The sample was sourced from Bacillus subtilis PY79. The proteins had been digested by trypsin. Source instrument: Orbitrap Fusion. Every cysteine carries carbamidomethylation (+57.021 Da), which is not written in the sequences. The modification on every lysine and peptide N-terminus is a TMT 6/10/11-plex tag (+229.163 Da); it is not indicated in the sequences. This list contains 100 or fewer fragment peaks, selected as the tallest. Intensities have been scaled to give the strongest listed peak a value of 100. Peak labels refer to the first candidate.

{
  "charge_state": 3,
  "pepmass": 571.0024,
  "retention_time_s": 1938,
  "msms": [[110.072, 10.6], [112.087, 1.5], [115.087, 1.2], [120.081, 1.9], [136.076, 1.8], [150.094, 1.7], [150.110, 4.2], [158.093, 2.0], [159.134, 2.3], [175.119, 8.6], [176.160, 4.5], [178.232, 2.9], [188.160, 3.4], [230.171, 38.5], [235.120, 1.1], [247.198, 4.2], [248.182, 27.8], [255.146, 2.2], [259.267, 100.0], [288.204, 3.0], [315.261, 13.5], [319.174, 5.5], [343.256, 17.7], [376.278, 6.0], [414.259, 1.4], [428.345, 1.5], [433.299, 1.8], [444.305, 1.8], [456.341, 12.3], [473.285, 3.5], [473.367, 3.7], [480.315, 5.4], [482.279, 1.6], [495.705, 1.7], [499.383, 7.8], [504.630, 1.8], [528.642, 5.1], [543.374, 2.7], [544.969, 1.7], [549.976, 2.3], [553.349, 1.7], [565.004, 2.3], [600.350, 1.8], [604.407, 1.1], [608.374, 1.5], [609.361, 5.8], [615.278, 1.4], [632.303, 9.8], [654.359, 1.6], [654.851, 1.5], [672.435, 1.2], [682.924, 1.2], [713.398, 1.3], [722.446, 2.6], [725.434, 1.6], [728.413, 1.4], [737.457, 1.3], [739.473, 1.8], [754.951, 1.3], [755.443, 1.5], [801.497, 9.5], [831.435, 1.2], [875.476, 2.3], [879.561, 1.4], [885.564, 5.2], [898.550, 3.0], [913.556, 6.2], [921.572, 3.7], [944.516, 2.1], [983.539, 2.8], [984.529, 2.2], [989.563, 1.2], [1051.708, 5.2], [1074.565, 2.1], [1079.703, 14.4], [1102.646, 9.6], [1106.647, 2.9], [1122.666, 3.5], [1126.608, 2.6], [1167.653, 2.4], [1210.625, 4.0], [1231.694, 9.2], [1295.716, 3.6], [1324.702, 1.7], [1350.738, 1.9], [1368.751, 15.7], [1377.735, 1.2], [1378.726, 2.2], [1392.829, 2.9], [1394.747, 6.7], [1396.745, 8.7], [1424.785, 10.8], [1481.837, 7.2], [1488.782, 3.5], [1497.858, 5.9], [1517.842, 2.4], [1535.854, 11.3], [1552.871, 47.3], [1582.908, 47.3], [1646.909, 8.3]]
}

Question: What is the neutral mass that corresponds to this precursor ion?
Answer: 1709.985 Da, i.e. (m/z − 1.00728) × 3.

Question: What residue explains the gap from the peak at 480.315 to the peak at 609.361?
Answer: Taking the difference yields 129.046, in agreement with glutamate (E), residue mass 129.043.

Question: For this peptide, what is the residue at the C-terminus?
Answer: Arginine (R)

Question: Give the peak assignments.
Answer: {"y1 +R": 175.119, "y3 +GS": 319.174, "y6 +PSE": 632.303, "y7 +K": 989.563, "y8 +L": 1102.646, "y9 +E": 1231.694, "y10 +H": 1368.751, "b1 +L": 343.256, "b2 +H": 480.315, "b3 +E": 609.361, "b4 +L": 722.446, "b5 +K": 1079.703, "b8 +PSE": 1392.829, "b9(2+) +G": 725.434, "y1-17": 158.093, "y6-17": 615.278, "y10-18": 1350.738, "a1": 315.261, "a5": 1051.708, "prec-18(3+)": 565.004, "int HELK": 737.457, "immonium H": 110.072, "immonium R-17": 112.087, "cleaved tag": 230.171}

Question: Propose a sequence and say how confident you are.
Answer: LHELKPSEGSR, 0.99